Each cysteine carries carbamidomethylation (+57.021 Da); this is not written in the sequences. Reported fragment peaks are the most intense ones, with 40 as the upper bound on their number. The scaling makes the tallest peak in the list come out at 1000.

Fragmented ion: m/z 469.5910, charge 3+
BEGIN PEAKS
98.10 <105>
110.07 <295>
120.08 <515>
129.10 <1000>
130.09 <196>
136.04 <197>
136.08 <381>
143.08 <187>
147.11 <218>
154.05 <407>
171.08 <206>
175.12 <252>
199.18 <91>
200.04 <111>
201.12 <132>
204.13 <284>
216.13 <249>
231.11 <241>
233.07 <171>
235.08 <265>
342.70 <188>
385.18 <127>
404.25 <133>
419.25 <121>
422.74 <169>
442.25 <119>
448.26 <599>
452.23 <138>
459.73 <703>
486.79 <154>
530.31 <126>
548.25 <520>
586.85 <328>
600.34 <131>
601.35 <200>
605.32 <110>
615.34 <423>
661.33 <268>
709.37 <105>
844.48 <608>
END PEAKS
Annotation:
| m/z | ion |
|---|---|
| 147.11 | y1 +K |
| 204.13 | y2 +G |
| 404.25 | y4 +SI |
| 844.48 | y8 |
| 422.74 | y8^2+ |
| 486.79 | y9^2+ +K |
| 530.31 | y10^2+ +S |
| 586.85 | y11^2+ +L |
| 235.08 | b2 +SM[Oxidation] |
| 129.10 | y1-H2O |
| 130.09 | y1-NH3 |
| 601.35 | y6-NH3 |
| 171.08 | b2-CH4SO |
| 448.26 | precursor-CH4SO^3+ |
Possible peptides:
1) SM[Oxidation]LSKPETLSIGK - 0.99
Molecular formula: C60H107N15O21S
Matched intensity: 42%
Bonds covered: 7 of 12
Precursor neutral mass: 1405.751 Da
Order not shown by the fragments: S1-M2, P6-L9, S10-I11

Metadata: Sample source (organism): Saccharomyces cerevisiae. Experimental condition: treatment: anti-FLAG pull-down (bait Xrn1-FLAG); extract: SDS-PAGE in-gel tryptic digest. For digestion, trypsin was used. Acquisition details: instrument Q Exactive, fragmentation HCD.